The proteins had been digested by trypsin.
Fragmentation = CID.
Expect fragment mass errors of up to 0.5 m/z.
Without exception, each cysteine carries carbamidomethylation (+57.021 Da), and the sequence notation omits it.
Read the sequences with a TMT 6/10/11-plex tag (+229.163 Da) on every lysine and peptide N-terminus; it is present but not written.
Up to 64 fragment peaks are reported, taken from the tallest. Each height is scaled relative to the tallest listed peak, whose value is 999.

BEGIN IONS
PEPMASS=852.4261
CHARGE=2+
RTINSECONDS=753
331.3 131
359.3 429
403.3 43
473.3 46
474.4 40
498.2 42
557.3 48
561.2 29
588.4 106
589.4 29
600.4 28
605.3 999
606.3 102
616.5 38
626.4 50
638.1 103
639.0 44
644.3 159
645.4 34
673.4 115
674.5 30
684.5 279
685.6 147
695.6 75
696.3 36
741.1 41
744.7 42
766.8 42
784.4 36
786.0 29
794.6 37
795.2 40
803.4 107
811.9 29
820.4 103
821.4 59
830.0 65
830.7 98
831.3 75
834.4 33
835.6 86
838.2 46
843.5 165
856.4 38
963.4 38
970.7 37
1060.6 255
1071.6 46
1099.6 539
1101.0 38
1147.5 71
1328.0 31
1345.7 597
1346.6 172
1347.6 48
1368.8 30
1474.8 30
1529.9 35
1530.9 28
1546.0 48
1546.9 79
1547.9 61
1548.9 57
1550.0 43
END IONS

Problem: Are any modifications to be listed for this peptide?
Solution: None.

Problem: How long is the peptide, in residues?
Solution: Residues: 14.

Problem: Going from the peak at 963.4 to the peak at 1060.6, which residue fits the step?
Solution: The spacing comes out at 97.2. That corresponds to proline (P), residue mass 97.1.

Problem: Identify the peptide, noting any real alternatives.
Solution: EPTSPDGGEPGYIR
Estimated confidence: 99%

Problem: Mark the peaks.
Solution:
a(1) 331.3
b(1) 359.3
b(3) 557.3
y(5)-NH3 588.4
y(5)-NH3 13C 589.4
y(5) 605.3
y(5) 13C 606.3
a(4) 616.5
b(4)-H2O 626.4
b(4) 644.3
b(4) 13C 645.4
y(13)²⁺ 673.4
y(8)-NH3 831.3
precursor-H2O²⁺ 843.5
b(6) 856.4
y(9) 963.4
b(8) 970.7
y(10) 1060.6
a(9) 1071.6
b(9) 1099.6
y(11) 1147.5
y(13) 1345.7
y(13) 13C 1346.6
b(13) 1529.9
b(13) 13C 1530.9

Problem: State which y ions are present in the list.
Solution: y5, y9, y10, y11 and y13.

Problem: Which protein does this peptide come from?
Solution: Phospholipid-transporting ATPase ABCA3 (ABCA3, Q99758), residues 195 to 208.

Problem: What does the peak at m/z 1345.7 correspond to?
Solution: The ion observed at m/z 1345.7 is y(13). It represents the last 13 residues (PTSPDGGEPGYIR), charge 1+.